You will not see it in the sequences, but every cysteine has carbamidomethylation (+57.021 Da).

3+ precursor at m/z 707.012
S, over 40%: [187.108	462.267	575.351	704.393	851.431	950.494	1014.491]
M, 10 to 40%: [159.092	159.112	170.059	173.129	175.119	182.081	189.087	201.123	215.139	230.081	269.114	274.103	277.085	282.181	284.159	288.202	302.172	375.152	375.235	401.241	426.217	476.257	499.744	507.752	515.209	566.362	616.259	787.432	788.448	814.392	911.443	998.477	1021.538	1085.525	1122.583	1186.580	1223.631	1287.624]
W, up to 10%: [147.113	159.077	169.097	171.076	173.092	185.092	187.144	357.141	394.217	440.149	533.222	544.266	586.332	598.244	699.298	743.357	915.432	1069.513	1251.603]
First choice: TITRDTSASTAYM[Oxidation]ELSSLR
Estimated confidence: very likely, 90%
Chemical formula: C87H147N25O34S
Cleavages seen: 11 of 18
Organism: Homo sapiens
Precursor neutral mass: 2118.014 Da
Ions assigned:
mz,ion
159.077,SA internal
171.076,TS-18 internal
173.092,TA internal
173.129,LS-28 internal
175.119,y1
187.144,a2
189.087,TS internal
201.123,LS internal
215.139,b2
277.085,M[Oxidation]E internal
288.202,y2
375.152,DTSA internal
375.235,y3
394.217,y7-64^2+
401.241,LSSL internal
426.217,y7^2+
440.149,YM[Oxidation]E internal
462.267,y4
507.752,y8^2+
544.266,b11-18^2+
575.351,y5
704.393,y6
787.432,y7-64
851.431,y7
950.494,y8-64
1014.491,y8
1085.525,y9
1122.583,y10-64
1186.580,y10

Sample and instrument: The specimen is from Homo sapiens. The sample: material: serum antibodies; extract: desmoglein affinity-purified (bound) fraction; method: LC-MS/MS, Q Exactive Plus. Fragmentation used: HCD.